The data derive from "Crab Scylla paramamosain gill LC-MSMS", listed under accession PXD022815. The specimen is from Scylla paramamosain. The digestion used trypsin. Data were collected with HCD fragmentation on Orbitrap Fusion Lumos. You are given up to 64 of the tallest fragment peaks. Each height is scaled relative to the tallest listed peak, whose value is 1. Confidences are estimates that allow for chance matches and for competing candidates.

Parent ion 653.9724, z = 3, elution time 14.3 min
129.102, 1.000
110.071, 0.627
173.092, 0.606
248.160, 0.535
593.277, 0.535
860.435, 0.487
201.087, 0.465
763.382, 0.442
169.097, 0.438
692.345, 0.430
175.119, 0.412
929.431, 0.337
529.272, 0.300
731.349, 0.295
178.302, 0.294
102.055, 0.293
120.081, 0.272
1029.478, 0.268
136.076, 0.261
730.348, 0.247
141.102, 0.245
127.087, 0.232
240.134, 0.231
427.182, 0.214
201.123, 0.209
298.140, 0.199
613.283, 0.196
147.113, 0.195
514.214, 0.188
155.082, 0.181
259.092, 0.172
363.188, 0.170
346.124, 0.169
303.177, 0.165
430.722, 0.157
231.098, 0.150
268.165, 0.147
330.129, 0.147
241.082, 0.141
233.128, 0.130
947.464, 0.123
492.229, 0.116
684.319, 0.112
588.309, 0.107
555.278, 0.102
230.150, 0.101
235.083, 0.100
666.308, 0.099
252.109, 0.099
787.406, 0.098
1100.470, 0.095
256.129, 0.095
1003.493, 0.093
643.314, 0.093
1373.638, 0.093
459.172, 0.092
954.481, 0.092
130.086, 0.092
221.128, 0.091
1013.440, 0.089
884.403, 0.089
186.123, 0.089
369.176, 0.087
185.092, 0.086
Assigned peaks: immonium E (102.055) | y1-H2O (129.102) | y1-NH3 (130.086) | y1 (147.113) | a2 (173.092) | b2 (201.087) | y2-H2O (230.150) | y2 (248.160) | int SPA (256.129) | int PAV (268.165) | int PAE (298.140) | b3 (330.129) | int EES (346.124) | y3 (363.188) | b7-H2O++ (369.176) | int PAEE (427.182) | y8++ (430.722) | b4 (459.172) | y4 (492.229) | int PAEES (514.214) | y5 (593.277) | int PAVTED (613.283) | b6-H2O (666.308) | b6 (684.319) | y6 (692.345) | y7 (763.382) | y8 (860.435) | b8 (884.403) | y9 (947.464) | b9 (1013.440) | b10 (1100.470) | y13 (1373.638)
Putative IDs:
  AEEEKPAEESPAVTEDTK (prob. 0.99)
Modifications: none | Formula: C81H130N20O36 | Matched intensity: 54% | Precursor neutral mass: 1958.895 Da